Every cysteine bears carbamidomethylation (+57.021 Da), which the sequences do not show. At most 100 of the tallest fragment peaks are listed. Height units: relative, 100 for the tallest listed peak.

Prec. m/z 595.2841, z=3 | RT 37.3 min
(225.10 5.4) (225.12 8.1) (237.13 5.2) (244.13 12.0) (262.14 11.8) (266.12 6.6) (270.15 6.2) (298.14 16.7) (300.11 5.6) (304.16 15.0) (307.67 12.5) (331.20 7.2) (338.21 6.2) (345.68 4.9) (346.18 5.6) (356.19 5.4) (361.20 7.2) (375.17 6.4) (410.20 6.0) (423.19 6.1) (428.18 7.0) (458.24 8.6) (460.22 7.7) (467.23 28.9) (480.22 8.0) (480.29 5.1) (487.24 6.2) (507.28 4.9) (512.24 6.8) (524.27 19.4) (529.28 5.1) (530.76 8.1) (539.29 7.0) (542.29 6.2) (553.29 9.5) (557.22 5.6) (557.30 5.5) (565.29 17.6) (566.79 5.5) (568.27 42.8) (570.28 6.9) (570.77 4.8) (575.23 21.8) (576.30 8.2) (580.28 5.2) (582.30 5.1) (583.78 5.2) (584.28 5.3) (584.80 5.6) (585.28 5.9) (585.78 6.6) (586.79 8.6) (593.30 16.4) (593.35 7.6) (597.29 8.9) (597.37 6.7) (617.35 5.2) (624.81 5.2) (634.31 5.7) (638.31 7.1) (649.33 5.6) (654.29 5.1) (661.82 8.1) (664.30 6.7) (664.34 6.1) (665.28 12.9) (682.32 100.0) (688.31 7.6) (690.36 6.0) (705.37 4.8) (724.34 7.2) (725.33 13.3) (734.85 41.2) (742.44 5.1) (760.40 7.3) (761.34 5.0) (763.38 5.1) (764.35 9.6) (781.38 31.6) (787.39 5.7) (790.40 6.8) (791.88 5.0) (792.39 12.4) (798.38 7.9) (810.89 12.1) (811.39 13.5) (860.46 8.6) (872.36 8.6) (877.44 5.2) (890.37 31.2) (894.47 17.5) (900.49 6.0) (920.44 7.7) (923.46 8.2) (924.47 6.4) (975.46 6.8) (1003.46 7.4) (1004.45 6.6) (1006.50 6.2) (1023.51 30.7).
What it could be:
1. DSLSDDKEIVNTYER	very strong
PTMs: none
Theoretical neutral mass: 1782.8272 Da
Precursor mass error: +1.8 ppm
Bond coverage: 9 of 14
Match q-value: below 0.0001
Order not fixed by the main ion series: D1-L3, S4-D6, E14-R15
Peak assignments: 244.13 = internal DK, 298.14 = b3-18, 304.16 = y2, 467.23 = y3, 568.27 = y4, 576.30 = y9^2, 624.81 = y10-18^2, 664.30 = y5-18, 665.28 = y5-17, 682.32 = y5, 734.85 = y12^2, 761.34 = b7, 763.38 = y6-18, 764.35 = y6-17, 781.38 = y6, 872.36 = b8-18, 877.44 = y7-17, 890.37 = b8, 894.47 = y7, 975.46 = a9, 1003.46 = b9, 1006.50 = y8-17, 1023.51 = y8

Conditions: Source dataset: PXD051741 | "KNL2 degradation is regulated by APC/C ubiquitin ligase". The sample was prepared from Arabidopsis thaliana. Sample conditions: extract: IgG bead affinity purification, in-gel tryptic digest. The enzyme used for digestion was trypsin. The instrument was maXis.